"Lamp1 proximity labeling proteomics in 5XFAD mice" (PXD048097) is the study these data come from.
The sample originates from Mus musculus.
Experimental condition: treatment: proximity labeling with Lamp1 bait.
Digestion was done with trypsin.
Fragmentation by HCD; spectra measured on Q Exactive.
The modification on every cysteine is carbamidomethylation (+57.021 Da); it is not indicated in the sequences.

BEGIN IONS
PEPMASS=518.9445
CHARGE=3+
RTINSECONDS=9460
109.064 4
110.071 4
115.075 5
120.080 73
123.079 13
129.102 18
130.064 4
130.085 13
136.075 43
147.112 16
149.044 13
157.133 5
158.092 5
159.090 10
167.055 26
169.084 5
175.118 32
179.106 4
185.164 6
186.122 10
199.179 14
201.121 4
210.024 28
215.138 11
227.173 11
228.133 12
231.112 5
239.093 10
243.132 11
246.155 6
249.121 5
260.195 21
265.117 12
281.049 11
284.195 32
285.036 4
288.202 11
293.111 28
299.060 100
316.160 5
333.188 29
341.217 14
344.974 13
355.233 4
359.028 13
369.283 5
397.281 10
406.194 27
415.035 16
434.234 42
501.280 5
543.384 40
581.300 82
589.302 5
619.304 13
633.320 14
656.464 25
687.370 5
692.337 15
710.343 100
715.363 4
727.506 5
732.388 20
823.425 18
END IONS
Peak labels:
mz,ion
175.118,y1
246.155,y2
333.188,y3
434.234,y4
581.300,y5
710.343,y6
823.425,y7
293.111,b2
406.194,b3
633.320,b5
732.388,b6
158.092,y1-NH3
316.160,y3-NH3
692.337,y6-H2O
687.370,y12-H2O^2
715.363,b6-NH3
265.117,a2
199.179,internal LL-CO
215.138,internal EL-CO
227.173,internal LL
228.133,internal LN
231.112,internal FT-H2O
243.132,internal EL
249.121,internal FT
341.217,internal LLN
120.080,imm(F)
136.075,imm(Y)
ID: YELLNVLEFTSAR
Confidence: near certain, 99%
Molecular formula: C71H111N17O22; Precursor error: +1.7 ppm; Measured neutral mass: 1553.812 Da; Residues whose order the peaks leave open: Y1-E2, L4-N5